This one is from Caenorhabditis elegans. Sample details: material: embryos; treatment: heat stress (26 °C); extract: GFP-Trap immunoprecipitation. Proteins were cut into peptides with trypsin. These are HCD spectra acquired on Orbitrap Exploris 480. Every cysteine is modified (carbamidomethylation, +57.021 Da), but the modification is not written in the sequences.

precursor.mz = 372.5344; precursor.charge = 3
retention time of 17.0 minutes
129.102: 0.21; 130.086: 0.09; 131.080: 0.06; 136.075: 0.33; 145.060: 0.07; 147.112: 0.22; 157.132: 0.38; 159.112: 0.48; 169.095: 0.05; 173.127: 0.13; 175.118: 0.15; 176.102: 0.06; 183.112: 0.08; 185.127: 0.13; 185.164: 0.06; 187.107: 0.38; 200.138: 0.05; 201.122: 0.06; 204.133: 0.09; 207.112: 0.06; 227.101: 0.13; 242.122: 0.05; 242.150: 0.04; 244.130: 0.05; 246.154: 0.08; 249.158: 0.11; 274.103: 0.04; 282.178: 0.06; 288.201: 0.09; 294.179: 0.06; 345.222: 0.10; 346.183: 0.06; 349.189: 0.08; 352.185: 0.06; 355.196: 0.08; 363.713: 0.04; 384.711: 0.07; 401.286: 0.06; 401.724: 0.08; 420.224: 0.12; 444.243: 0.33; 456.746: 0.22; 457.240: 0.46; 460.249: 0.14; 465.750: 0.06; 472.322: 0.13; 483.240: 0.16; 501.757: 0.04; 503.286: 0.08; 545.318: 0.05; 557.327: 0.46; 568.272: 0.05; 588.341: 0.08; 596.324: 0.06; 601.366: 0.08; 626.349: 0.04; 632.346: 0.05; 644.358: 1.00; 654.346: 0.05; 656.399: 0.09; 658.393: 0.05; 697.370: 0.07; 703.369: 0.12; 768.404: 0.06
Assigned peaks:
y1+ +R	175.118
y3+ +NG	346.183
y4+ +H	483.240
y4++	242.122
y5+ +L	596.324
y6+ +T	697.370
y6++	349.189
y7+ +A	768.404
y7++	384.711
y8++ +A	420.224
y9++ +Y	501.757
a2+	249.158
Imm-Y	136.075
What it could be:
* LYAATLHNGR, probability 90%
Modifications: none | Chemical formula: C49H78N16O14 | Calculated monoisotopic mass: 1114.5883 Da | Backbone bonds with an ion: 8 of 9 | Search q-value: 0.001 | Protein: ubiquitinyl hydrolase 1 (usp-50, G5EBW2) | Location: 755-764 | Measured neutral mass: 1114.581 Da